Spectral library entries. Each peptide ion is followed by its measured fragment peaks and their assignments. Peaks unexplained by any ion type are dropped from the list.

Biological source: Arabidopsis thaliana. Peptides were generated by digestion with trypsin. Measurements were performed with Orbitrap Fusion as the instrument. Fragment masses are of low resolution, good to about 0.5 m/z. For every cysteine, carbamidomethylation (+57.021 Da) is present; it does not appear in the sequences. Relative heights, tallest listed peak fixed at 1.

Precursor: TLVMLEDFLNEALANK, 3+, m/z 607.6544
(120.2 0.18)(F immonium) (129.2 0.28)(y1-H2O) (147.2 0.21)(y1) (187.2 0.76)(a2) (215.1 0.48)(b2)
(244.1 0.22)(y2-NH3) (314.2 0.49)(b3) (332.2 0.46)(y3) (445.3 0.77)(y4) (516.3 0.55)(y5)
(589.2 0.73)(b10++) (687.4 0.23)(b6) (759.4 1.00)(y7) (760.4 0.27)(y7 isotope) (784.4 0.19)(b7-H2O)
(872.5 0.39)(y8) (1263.6 0.19)(y11) (1264.7 0.17)(y11 isotope)
ID confidence: confident, 99%

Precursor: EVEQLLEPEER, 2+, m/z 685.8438
(175.1 0.16)(y1) (201.1 0.25)(a2) (211.2 0.11)(b2-H2O) (229.1 0.09)(b2) (304.2 0.15)(y2)
(340.1 0.13)(b3-H2O) (358.2 0.08)(b3) (468.3 0.14)(b4-H2O) (486.3 0.09)(b4) (513.3 0.11)(y4-NH3)
(530.3 0.91)(y4) (531.3 0.19)(y4 isotope) (581.4 0.14)(b5-H2O) (599.3 0.11)(b5) (641.3 0.10)(y5-H2O)
(659.3 0.55)(y5) (660.3 0.10)(y5 isotope) (772.4 1.00)(y6) (773.4 0.38)(y6 isotope) (885.5 0.59)(y7)
(886.4 0.26)(y7 isotope) (995.5 0.08)(y8-H2O) (1013.5 0.28)(y8) (1014.6 0.12)(y8 isotope) (1142.6 0.29)(y9)
(1143.5 0.22)(y9 isotope)
ID confidence: confident, 99%

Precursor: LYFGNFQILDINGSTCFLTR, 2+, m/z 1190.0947
(175.0 0.20)(y1) (277.1 0.27)(b2) (567.3 0.23)(a5) (595.3 0.21)(b5) (696.3 0.26)(y5)
(725.4 0.24)(b6-NH3) (797.4 0.26)(y6) (870.5 0.31)(b7) (1055.5 0.99)(y9) (1168.5 0.71)(y10)
(1169.6 0.55)(y10 isotope) (1283.5 1.00)(y11) (1284.7 0.53)(y11 isotope) (1396.8 0.84)(y12) (1397.8 0.75)(y12 isotope)
(1509.8 0.88)(y13) (1510.8 0.57)(y13 isotope)
ID confidence: confident, 99%

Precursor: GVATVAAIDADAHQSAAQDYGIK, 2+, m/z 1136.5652
(317.2 0.49)(y3) (480.3 0.41)(y4) (481.3 0.98)(b6-H2O) (499.2 0.43)(b6) (552.4 0.76)(b7-H2O)
(570.4 0.37)(b7) (794.4 0.48)(y7) (795.6 0.52)(y15++) (865.4 0.60)(y8) (866.5 0.31)(y8 isotope)
(887.7 0.67)(y17++) (923.3 1.00)(y18++) (952.7 0.63)(y9) (1023.4 0.70)(y20++) (1055.5 0.36)(b12)
(1080.6 0.49)(y10) (1217.7 0.74)(y11) (1218.6 0.63)(y11 isotope) (1288.7 0.38)(y12) (1403.8 0.84)(y13)
(1404.9 0.60)(y13 isotope) (1474.8 0.41)(y14) (1589.8 0.56)(y15)
ID confidence: confident, 99%

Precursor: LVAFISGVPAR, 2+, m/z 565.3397
(175.2 0.07)(y1) (185.2 0.37)(a2) (213.0 0.32)(b2) (284.1 0.32)(b3) (326.2 0.17)(y3-NH3)
(343.2 0.16)(y3) (403.3 0.08)(a4) (431.2 0.09)(b4) (442.3 0.04)(y4) (499.3 0.28)(y5)
(500.4 0.05)(y5 isotope) (586.3 1.00)(y6) (587.4 0.19)(y6 isotope) (699.4 0.56)(y7) (700.4 0.14)(y7 isotope)
(846.5 0.38)(y8) (847.5 0.20)(y8 isotope) (917.5 0.89)(y9) (918.5 0.40)(y9 isotope)
ID confidence: confident, 99%